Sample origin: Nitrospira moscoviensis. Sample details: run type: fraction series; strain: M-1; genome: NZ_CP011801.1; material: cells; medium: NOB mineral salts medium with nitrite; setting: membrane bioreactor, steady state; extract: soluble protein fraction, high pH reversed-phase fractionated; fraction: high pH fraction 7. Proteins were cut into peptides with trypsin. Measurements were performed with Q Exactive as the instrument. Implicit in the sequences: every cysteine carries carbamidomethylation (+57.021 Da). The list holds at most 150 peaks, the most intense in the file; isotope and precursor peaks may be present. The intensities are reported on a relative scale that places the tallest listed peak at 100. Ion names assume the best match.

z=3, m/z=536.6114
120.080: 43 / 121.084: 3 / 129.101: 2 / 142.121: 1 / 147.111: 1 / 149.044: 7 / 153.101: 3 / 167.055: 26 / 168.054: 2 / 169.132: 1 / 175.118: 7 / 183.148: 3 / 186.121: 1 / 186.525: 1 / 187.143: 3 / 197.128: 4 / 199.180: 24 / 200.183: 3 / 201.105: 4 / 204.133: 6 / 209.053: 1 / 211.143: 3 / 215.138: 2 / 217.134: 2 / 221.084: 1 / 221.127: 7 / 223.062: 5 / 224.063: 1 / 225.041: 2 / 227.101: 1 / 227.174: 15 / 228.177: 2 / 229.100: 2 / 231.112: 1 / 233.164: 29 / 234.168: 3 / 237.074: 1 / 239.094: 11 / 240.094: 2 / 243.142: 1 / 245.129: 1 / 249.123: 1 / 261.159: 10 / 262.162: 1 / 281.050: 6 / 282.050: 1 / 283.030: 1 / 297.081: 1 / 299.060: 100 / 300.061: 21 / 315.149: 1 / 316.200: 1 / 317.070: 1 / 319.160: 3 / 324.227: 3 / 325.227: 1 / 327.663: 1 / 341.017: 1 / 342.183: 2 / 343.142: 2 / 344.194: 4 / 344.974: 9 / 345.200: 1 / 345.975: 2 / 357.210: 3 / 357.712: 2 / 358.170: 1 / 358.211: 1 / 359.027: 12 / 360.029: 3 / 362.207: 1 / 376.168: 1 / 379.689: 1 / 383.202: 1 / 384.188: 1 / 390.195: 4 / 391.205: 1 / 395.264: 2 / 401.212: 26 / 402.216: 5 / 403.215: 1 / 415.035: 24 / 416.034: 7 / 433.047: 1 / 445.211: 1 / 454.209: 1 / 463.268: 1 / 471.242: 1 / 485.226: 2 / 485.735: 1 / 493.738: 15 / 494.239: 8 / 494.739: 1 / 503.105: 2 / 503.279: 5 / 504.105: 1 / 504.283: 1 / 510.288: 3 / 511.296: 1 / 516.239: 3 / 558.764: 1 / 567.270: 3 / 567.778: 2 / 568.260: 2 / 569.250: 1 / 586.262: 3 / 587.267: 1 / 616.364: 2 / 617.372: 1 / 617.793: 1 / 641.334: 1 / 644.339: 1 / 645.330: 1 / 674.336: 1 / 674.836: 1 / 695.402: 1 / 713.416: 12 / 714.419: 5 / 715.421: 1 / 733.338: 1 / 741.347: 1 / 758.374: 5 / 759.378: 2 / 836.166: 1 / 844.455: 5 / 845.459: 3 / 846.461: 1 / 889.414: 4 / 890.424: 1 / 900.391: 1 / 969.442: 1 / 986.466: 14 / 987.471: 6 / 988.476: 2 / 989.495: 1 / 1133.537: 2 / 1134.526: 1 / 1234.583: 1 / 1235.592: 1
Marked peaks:
- 120.080: F immonium
- 233.164: a2
- 401.212: y3
- 493.738: y8 2+
- 986.466: y8
- 261.159: b2
- 494.239: y8 2+ isotope
- 175.118: y1
- 987.471: y8 isotope
- 758.374: y6
- 402.216: y3 isotope
- 889.414: y7
- 344.194: int. FLT-H2O
- 567.270: y9 2+
- 234.168: a2 isotope
- 586.262: int. PMNKD
- 121.084: F immonium isotope
- 516.239: y4
- 759.378: y6 isotope
- 988.476: y8 2nd isotope
- 485.226: y8-NH3 2+
- 343.142: int. PMN
- 1133.537: y9
- 644.339: y5
- 362.207: int. FLT
- 674.336: y11 2+
- 890.424: y7 isotope
- 383.202: y3-H2O
- 445.211: y7 2+
- 494.739: y8 2+ 2nd isotope
- 674.836: y11 2+ isotope
- 1234.583: y10
- 262.162: b2 isotope
- 969.442: y8-NH3
- 741.347: y6-NH3
- 384.188: y3-NH3
- 1235.592: y10 isotope
- 558.764: y9-NH3 2+
- 617.793: y10 2+
- 379.689: y6 2+
- 587.267: int. PMNKD isotope
- 358.170: int. NKD
- 345.200: int. FLT-H2O isotope
- 376.168: int. FPM
Peptide: LFLTFPMNKDPER
Estimated confidence: firm
Modified residues: none | Molecular formula: C74H114N18O20S | Calculated mass: 1606.8177 Da | Precursor error: -3.3 ppm | Matched intensity: 35% | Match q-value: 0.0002 | Taxon: Nitrospira moscoviensis | Residues whose order the peaks leave open: L1-F2, P11-E12
Further peaks fit a co-eluting peptide: LIMPLLADGK, 2+, precursor 535.82. Ions: y1 147.111, y2 204.133, b2 227.174, y3 319.160, b3 358.211, y4 390.195, y5 503.279, y6 616.364, y7 713.416, y8 844.455